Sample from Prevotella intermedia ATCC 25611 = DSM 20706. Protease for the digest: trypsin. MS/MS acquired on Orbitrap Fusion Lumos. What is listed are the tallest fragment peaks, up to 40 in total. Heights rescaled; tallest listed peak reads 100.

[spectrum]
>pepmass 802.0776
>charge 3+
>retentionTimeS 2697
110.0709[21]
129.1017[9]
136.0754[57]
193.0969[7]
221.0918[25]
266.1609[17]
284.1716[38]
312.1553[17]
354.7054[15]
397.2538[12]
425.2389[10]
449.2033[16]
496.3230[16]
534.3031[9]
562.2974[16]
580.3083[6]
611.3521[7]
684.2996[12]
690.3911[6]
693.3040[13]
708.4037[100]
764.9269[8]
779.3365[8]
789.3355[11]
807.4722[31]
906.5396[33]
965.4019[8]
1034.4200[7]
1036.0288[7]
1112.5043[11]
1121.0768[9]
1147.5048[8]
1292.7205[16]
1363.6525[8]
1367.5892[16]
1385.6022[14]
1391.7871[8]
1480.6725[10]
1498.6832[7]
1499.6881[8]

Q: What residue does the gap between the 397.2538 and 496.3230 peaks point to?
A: A gap of 99.0692 fits valine (V), residue mass 99.0684.

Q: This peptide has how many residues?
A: 21 residues in total.

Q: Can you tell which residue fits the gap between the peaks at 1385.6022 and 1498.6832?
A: The gap amounts to 113.0810; the matching residue is leucine or isoleucine (L/I) at residue mass 113.0841.

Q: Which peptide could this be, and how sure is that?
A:
- YGIDYYTHVGESIVVPDVIHK (99%)

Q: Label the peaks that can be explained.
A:
708.4037 y6+
136.0754 imm(Y)
284.1716 y2+
906.5396 y8+
807.4722 y7+
221.0918 b2+
110.0709 imm(H)
312.1553 internal VPD
266.1609 y2-H2O+
449.2033 b4+
562.2974 internal PDVIH
496.3230 y4+
1367.5892 b12-H2O+
1292.7205 y12+
354.7054 y6++
1385.6022 b12+
693.3040 b12++
684.2996 b12-H2O++
397.2538 y3+
1112.5043 b9+
425.2389 internal PDVI
1480.6725 b13-H2O+
1121.0768 y20++
129.1017 y1-H2O+
1391.7871 y13+
764.9269 y14++
1499.6881 b13+ 13C
193.0969 a2+
1498.6832 b13+
611.3521 y5+
1036.0288 y18++
690.3911 y6-H2O+

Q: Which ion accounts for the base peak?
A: The peak at m/z 708.4037 comes from y6+, that is, the last 6 residues (PDVIHK), charge 1+.